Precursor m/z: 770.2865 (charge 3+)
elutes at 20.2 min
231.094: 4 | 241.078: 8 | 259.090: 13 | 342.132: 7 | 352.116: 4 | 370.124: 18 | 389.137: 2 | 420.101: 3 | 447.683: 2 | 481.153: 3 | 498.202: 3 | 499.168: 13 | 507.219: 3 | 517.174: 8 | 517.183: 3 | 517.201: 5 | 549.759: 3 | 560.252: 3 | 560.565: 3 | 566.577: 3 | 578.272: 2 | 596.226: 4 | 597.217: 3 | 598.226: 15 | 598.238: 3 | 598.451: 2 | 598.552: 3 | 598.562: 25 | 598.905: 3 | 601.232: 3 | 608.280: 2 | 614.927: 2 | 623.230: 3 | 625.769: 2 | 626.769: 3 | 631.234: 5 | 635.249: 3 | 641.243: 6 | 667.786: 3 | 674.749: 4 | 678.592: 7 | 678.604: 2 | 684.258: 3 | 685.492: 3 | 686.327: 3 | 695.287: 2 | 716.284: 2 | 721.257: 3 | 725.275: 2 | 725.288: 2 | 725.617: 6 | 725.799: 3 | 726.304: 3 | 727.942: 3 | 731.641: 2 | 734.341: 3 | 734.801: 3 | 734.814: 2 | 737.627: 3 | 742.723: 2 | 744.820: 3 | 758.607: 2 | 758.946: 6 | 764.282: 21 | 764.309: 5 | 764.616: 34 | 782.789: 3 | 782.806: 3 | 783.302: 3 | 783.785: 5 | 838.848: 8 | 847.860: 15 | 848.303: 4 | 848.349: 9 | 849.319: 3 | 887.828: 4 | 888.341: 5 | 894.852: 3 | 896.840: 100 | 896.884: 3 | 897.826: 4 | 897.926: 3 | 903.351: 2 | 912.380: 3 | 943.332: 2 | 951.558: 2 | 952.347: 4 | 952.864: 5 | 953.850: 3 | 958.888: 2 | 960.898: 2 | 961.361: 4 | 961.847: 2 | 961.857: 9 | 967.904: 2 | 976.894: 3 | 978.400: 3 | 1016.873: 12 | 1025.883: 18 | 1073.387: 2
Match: EEEEPMDTSS(ph)VTHTEHY(ph)K (about even, 60%) or EEEEPMDTSS(ph)VTHT(ph)EHYK (less likely, 15%) or EEEEPMDTS(ph)SVTHTEHY(ph)K (less likely, 10%) or EEEEPMDTSS(ph)VT(ph)HTEHYK (less likely, 5%)
Organism: Homo sapiens; Neutral mass: 2307.838 Da
Fragment annotation, taking the likeliest candidate: 447.683 (y6²⁺) | 498.202 (y7²⁺) | 631.234 (y9²⁺) | 674.749 (y10²⁺) | 725.275 (y11²⁺) | 782.789 (y12²⁺) | 848.303 (y13²⁺) | 896.840 (y14²⁺) | 641.243 (y15³⁺) | 1025.883 (y16²⁺) | 684.258 (y16³⁺) | 259.090 (b2) | 517.174 (b4) | 961.361 (b8) | 625.769 (y10-H3PO4²⁺) | 716.284 (y11-H2O²⁺) | 847.860 (y14-H3PO4²⁺) | 887.828 (y14-H2O²⁺) | 912.380 (y15-H3PO4²⁺) | 952.347 (y15-H2O²⁺) | 976.894 (y16-H3PO4²⁺) | 1016.873 (y16-H2O²⁺) | 241.078 (b2-H2O) | 370.124 (b3-H2O) | 499.168 (b4-H2O) | 596.226 (b5-H2O) | 943.332 (b8-H2O) | 231.094 (a2) | 737.627 (precursor-H3PO4³⁺) | 764.282 (precursor-H2O³⁺) | 764.616 (precursor-NH3³⁺)

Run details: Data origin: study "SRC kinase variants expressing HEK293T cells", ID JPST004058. Sample: Homo sapiens. Sample details: strain: HEK293T; material: cell lysate; extract: TiO2 phosphopeptide enrichment. Digestion: trypsin.